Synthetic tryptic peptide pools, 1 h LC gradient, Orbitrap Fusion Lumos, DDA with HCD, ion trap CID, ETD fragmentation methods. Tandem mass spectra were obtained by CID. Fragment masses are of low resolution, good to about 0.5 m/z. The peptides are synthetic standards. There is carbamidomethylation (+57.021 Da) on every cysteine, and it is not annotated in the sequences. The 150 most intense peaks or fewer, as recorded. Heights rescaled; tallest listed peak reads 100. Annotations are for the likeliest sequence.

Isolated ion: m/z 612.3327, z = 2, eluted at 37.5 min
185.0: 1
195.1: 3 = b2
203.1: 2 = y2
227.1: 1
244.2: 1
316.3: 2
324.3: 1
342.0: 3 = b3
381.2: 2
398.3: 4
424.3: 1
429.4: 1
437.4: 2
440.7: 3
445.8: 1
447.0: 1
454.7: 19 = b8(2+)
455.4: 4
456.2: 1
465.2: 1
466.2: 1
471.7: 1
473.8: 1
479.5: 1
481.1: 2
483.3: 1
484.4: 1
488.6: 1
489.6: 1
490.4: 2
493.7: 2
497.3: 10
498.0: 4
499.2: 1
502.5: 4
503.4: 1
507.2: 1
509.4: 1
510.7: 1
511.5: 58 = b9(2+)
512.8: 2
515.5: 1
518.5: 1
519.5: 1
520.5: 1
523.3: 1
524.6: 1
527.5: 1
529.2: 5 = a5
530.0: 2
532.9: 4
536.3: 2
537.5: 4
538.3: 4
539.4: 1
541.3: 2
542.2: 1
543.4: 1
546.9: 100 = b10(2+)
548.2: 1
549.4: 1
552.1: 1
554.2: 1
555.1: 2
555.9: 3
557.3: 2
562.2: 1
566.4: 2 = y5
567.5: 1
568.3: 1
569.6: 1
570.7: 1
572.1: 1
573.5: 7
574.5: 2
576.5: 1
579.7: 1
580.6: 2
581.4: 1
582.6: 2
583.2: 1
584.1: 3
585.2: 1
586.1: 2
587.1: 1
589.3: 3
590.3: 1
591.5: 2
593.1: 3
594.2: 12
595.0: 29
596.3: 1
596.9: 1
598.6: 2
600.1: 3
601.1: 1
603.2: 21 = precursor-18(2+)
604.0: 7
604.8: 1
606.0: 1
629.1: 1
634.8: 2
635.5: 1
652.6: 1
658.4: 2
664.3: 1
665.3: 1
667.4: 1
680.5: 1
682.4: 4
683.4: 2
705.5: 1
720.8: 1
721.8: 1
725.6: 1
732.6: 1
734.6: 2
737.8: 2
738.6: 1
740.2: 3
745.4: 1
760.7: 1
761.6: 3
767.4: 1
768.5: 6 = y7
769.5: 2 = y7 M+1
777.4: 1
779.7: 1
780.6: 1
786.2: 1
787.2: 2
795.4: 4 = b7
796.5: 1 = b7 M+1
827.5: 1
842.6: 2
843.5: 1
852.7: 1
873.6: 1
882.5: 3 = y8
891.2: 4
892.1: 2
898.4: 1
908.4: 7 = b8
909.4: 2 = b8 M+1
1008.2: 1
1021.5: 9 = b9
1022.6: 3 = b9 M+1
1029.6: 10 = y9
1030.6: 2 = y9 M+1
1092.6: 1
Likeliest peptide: GHFNTTHLLAL [99%]
Modified residues: none
Chemical formula: C56H86N16O15
Calculated monoisotopic mass: 1222.6459 Da
Error: +4.1 ppm
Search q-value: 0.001
Precursor neutral mass: 1222.651 Da
Cleavage: one end was not made by the enzyme
Stretches of unproven order: G1-H2